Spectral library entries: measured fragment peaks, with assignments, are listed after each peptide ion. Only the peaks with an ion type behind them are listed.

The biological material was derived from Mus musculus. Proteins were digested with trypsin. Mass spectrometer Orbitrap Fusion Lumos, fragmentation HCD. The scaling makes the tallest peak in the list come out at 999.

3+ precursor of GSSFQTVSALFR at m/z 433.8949
117.07 43 "a2"
120.08 78 "immonium F"
131.08 42 "int. SA-CO"
145.06 52 "b2"
158.09 20 "y1-NH3"
159.08 37 "int. SA"
175.12 97 "y1"
207.11 84 "int. SF-CO"
212.10 38 "int. QT-H2O"
214.08 33 "b3-H2O"
230.11 16 "int. QT"
235.11 28 "int. SF"
272.16 33 "int. SAL"
305.16 73 "y2-NH3"
322.19 112 "y2"
351.17 16 "a4"
361.15 27 "b4-H2O"
379.16 15 "b4"
416.21 22 "int. QTVS"
418.25 32 "y3-NH3"
452.26 20 "y8-H2O++"
464.22 19 "int. SFQT"
489.21 16 "b5-H2O"
506.31 175 "y4"
507.22 28 "b5"
575.33 29 "y5-H2O"
590.26 54 "b6-H2O"
593.34 999 "y5"
608.27 35 "b6"
692.41 70 "y6"
793.46 59 "y7"
903.51 16 "y8-H2O"
904.50 17 "y8-NH3"
921.51 17 "y8"
Conf.: near certain, 99%